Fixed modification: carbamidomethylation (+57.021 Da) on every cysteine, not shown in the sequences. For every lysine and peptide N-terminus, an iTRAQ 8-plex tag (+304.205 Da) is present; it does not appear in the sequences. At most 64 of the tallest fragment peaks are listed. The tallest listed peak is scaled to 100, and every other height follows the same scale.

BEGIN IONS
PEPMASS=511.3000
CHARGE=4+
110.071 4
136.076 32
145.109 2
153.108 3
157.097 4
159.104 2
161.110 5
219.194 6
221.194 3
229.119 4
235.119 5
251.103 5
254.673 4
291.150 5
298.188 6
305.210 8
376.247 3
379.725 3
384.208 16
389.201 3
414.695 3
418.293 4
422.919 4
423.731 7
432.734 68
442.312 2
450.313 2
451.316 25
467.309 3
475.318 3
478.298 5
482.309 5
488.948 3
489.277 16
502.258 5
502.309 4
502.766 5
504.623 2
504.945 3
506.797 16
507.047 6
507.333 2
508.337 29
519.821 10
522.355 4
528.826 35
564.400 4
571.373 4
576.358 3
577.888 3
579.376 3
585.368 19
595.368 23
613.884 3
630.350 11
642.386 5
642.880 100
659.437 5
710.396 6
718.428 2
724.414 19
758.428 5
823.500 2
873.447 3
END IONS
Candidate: AGVRLPGTIDYSGK (firm)
PTMs: only the fixed ones | Elemental formula: C77[13C]14H152N24[15N]2O26 | Mass error: -3.5 ppm | Backbone bonds with an ion: 8 of 13 | Measured neutral mass: 2041.171 Da | Termini: one end was not made by the enzyme | Residues the ladder does not order: G2-G7
What each peak is: imm Y (136.076); internal-GV (157.097); internal-ID (229.119); internal-YS (251.103); y(2)++ (254.673); y(3)++ (298.188); tag ion (305.210); b(1) (376.247); y(4)++ (379.725); y(1) (451.316); b(7)++ (478.298); parent-H2O++++ (506.797); parent-NH3++++ (507.047); y(2) (508.337); b(8)-H2O++ (519.821); b(8)++ (528.826); b(9)-H2O++ (576.358); b(9)++ (585.368); y(3) (595.368); b(10)++ (642.880); b(11)++ (724.414); y(4) (758.428); y(5) (873.447)

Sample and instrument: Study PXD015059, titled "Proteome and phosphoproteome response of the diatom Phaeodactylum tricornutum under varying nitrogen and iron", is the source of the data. Sample origin: Phaeodactylum tricornutum. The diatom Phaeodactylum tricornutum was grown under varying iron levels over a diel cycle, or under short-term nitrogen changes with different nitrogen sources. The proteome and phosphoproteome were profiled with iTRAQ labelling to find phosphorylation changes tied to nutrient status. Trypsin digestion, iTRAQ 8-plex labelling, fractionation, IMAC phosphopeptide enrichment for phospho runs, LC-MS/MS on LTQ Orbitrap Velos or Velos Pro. The sample was digested using trypsin. Mass spectrometer used: LTQ Orbitrap Velos.